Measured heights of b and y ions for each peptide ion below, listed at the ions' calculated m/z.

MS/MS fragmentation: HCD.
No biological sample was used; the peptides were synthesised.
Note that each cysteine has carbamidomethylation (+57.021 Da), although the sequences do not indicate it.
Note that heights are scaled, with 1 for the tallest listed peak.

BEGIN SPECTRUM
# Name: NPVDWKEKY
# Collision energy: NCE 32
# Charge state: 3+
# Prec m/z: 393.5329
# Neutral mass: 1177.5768
#Product m/z	Int.	annotation
182.081	0.850	y_1
212.103	0.160	b_2
310.176	0.500	y_2
311.171	0.100	b_3
377.200	1.000	y_5^2
426.198	0.160	b_4
434.714	0.460	y_6^2
435.211	0.190	b_7^2
439.219	0.480	y_3
484.248	0.120	y_7^2
532.774	0.090	y_8^2
567.314	0.600	y_4
753.393	0.330	y_5
868.420	0.240	y_6
869.415	0.100	b_7
967.488	0.070	y_7
END SPECTRUM

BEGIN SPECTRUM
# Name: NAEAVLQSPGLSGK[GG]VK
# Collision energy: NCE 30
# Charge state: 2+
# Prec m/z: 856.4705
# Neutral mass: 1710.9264
#Product m/z	Int.	annotation
147.113	0.050	y_1
186.087	0.230	b_2
246.181	0.070	y_2
315.130	0.320	b_3
386.167	0.660	b_4
485.235	0.460	b_5
557.814	0.050	y_10^2
598.320	0.140	b_6
632.373	0.160	y_5
763.930	0.060	y_14^2
799.449	0.080	y_15^2
802.478	0.070	y_7
813.410	0.120	b_8
899.531	1.000	y_8
986.563	0.890	y_9
1114.621	0.410	y_10
1227.706	0.660	y_11
1326.774	0.140	y_12
1397.811	0.120	y_13
END SPECTRUM

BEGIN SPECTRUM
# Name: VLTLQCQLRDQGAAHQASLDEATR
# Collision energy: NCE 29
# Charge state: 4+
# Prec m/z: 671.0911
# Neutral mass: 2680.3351
#Product m/z	Int.	annotation
175.119	0.042	y_1
213.160	0.250	b_2
314.207	0.097	b_3
347.204	0.042	y_3
476.246	0.097	y_4
564.276	0.125	y_10^2
575.947	0.028	y_16^3
591.273	0.069	y_5
599.794	0.028	y_11^2
613.642	0.014	y_17^3
656.328	0.028	y_18^3
663.823	0.028	y_13^2
704.357	0.056	y_6
709.671	0.139	y_19^3
727.853	0.028	y_14^2
752.358	0.319	y_20^3
785.366	0.028	y_15^2
790.052	0.236	y_21^3
791.389	0.208	y_7
823.735	1.000	y_22^3
861.430	0.153	y_23^3
862.427	0.347	y_8
863.417	0.125	y_16^2
990.485	0.139	y_9
1064.003	0.028	y_19^2
1127.544	0.028	y_10
1128.033	0.028	y_20^2
END SPECTRUM

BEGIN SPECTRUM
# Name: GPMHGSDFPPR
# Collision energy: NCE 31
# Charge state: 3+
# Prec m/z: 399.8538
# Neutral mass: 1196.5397
#Product m/z	Int.	annotation
155.081	0.080	b_2
175.119	0.480	y_1
185.116	0.260	y_3^2
272.172	0.500	y_2
341.634	0.020	b_7^2
369.224	1.000	y_3
423.181	0.070	b_4
456.720	0.030	y_8^2
480.202	0.020	b_5
516.293	0.180	y_4
567.234	0.040	b_6
631.320	0.020	y_5
682.261	0.330	b_7
775.373	0.080	y_7
829.330	0.090	b_8
END SPECTRUM

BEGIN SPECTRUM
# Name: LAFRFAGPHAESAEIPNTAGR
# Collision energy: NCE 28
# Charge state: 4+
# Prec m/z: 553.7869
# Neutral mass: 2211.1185
#Product m/z	Int.	annotation
175.119	0.010	y_1
232.140	0.020	y_2
303.178	0.040	y_3
308.164	0.550	y_6^2
364.706	0.020	y_7^2
404.225	0.100	y_4
499.272	0.040	b_9^2
518.268	0.150	y_5
534.791	0.040	b_10^2
599.312	0.110	b_11^2
615.321	0.460	y_6
642.828	0.090	b_12^2
678.346	0.150	b_13^2
706.404	0.020	b_6
742.868	1.000	b_14^2
763.425	0.020	b_7
799.410	0.160	b_15^2
997.537	0.010	b_9
END SPECTRUM

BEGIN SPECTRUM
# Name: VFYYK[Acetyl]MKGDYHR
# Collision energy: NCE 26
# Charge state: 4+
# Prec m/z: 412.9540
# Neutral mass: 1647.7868
#Product m/z	Int.	annotation
175.119	0.080	y_1
238.124	0.070	y_3^2
247.144	0.070	b_2
312.178	0.040	y_2
388.196	0.040	y_6^2
413.869	0.080	y_9^3
453.716	0.060	y_7^2
468.224	0.180	y_10^3
475.241	0.090	y_3
517.247	0.040	y_11^3
538.769	0.560	y_8^2
590.268	0.030	y_4
620.301	1.000	y_9^2
647.290	0.170	y_5
701.832	0.270	y_10^2
775.385	0.110	y_6
906.425	0.120	y_7
END SPECTRUM

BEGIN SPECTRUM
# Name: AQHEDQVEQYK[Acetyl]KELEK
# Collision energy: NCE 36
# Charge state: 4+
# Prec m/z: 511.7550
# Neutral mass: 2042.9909
#Product m/z	Int.	annotation
147.113	0.830	y_1
200.103	0.070	b_2
276.155	0.390	y_2
291.119	0.390	b_5^2
323.692	0.050	y_5^2
337.162	0.430	b_3
355.149	0.160	b_6^2
389.239	0.410	y_3
408.745	0.170	y_6^2
466.204	0.280	b_4
490.277	0.340	y_7^2
518.282	0.540	y_4
554.306	0.150	y_8^2
581.231	0.640	b_5
618.827	0.550	y_9^2
646.377	0.800	y_5
668.361	0.290	y_10^2
709.290	1.000	b_6
808.358	0.150	b_7
816.483	0.570	y_6
979.546	0.540	y_7
1107.604	0.120	y_8
1236.647	0.040	y_9
END SPECTRUM

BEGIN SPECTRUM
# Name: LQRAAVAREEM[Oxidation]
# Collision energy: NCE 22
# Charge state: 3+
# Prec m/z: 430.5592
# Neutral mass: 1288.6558
#Product m/z	Int.	annotation
166.053	0.320	y_1
199.629	0.030	b_3^2
235.148	0.110	b_4^2
242.150	0.070	b_2
270.666	0.470	b_5^2
295.096	0.020	y_2
320.200	0.310	b_6^2
326.142	0.120	y_5^2
355.719	0.040	b_7^2
375.676	0.260	y_6^2
398.251	0.040	b_3
411.195	0.020	y_7^2
424.138	0.020	y_3
433.770	0.190	b_8^2
469.288	0.070	b_4
498.291	0.170	b_9^2
524.764	0.380	y_9^2
540.325	0.690	b_5
562.812	1.000	b_10^2
588.793	0.950	y_10^2
639.394	0.110	b_6
651.277	0.710	y_5
750.345	0.190	y_6
821.382	0.020	y_7
END SPECTRUM

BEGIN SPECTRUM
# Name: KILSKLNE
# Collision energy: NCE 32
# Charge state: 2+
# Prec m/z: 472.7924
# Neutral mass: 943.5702
#Product m/z	Int.	annotation
148.060	0.074	y_1
242.186	0.148	b_2
262.103	0.185	y_2
355.270	0.074	b_3
375.187	0.074	y_3
442.302	0.407	b_4
503.282	0.222	y_4
570.397	0.037	b_5
590.314	0.407	y_5
683.481	0.037	b_6
703.398	1.000	y_6
816.483	0.333	y_7
END SPECTRUM